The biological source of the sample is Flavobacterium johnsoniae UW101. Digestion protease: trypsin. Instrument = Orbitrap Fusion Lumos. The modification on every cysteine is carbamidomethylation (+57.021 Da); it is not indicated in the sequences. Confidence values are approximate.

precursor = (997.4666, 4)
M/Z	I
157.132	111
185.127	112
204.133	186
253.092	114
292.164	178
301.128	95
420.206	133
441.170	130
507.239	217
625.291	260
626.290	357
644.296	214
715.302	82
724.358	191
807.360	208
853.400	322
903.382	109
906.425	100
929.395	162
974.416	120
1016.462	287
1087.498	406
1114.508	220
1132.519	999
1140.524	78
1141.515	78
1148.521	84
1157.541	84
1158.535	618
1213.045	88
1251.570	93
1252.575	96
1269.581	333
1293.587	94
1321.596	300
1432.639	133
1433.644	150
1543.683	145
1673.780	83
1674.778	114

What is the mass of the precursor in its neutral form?
Computed: 3985.837 Da. Method: (m/z − 1.00728) × 4.

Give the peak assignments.
204.133 is y2+, 420.206 is y4+, 507.239 is y5+, 644.296 is y6+, 807.360 is y7+, 906.425 is y8+, 1132.519 is y10+, 1269.581 is y11+, 1432.639 is y12+, 1673.780 is y14+, 1148.521 is y20++, 1213.045 is y21++, 185.127 is b2+, 625.291 is b6+, 724.358 is b7+, 853.400 is b8+, 1016.462 is b9+, 1087.498 is b10+, 1158.535 is b11+, 1321.596 is b12+, 1157.541 is b21++, 626.290 is y6-H2O+, 1114.508 is y10-H2O+, 1251.570 is y11-H2O+, 1543.683 is y13-NH3+, 1140.524 is b11-H2O+, 1674.778 is b15-NH3+, 157.132 is a2+, 253.092 is int. HD, 292.164 is int. YK, 301.128 is int. YH, 441.170 is int. STHD, 1252.575 is y11-H2O+ isotope, 1433.644 is y12+ isotope

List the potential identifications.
{"LASTHDVEYAAYKIEGETTYAIQYHPEVYHSTDGK": "confident, 99%"}

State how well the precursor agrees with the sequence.
The theoretical value, m/z 997.4734, yields a relative error of -6.9 ppm.